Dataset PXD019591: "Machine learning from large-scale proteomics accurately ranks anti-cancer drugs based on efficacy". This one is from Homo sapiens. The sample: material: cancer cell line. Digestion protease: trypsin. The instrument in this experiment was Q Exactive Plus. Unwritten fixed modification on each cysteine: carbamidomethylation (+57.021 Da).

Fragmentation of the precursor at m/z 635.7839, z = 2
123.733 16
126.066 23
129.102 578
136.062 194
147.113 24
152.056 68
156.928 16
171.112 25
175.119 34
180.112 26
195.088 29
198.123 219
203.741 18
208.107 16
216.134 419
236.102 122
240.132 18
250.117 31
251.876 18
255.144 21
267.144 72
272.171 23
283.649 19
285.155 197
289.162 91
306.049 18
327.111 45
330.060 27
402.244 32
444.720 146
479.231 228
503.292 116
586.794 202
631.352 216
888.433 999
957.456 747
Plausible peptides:
* SKS(ph)PCQTLGGR, firm, 99%
PTMs: phosphorylation on S3
Molecular formula: C47H84N17O20PS
Theoretical neutral mass: 1269.5537 Da
Precursor mass error: -0.3 ppm
Explained intensity: 72%
Backbone bonds with an ion: 7 of 10
Protein: TERF1-interacting nuclear factor 2 (TINF2, Q9BSI4)
Protein positions: 328-338
Protein's organism: Homo sapiens
Neutral mass: 1269.553 Da
Order not shown by the fragments: S1-K2, P4-C5
Fragment ions:
123.733 16 ?
126.066 23 ?
129.102 578 ?
136.062 194 ?
147.113 24 ?
152.056 68 ?
156.928 16 ?
171.112 25 internal LG
175.119 34 y1
180.112 26 ?
195.088 29 ?
198.123 219 b2-H2O
203.741 18 ?
208.107 16 ?
216.134 419 b2
236.102 122 ?
240.132 18 ?
250.117 31 ?
251.876 18 ?
255.144 21 ?
267.144 72 ?
272.171 23 ?
283.649 19 ?
285.155 197 b3-H3PO4
289.162 91 y3
306.049 18 ?
327.111 45 ?
330.060 27 ?
402.244 32 y4
444.720 146 y8 2+
479.231 228 y9-H3PO4 2+
503.292 116 y5
586.794 202 precursor-H3PO4 2+
631.352 216 y6
888.433 999 y8
957.456 747 y9-H3PO4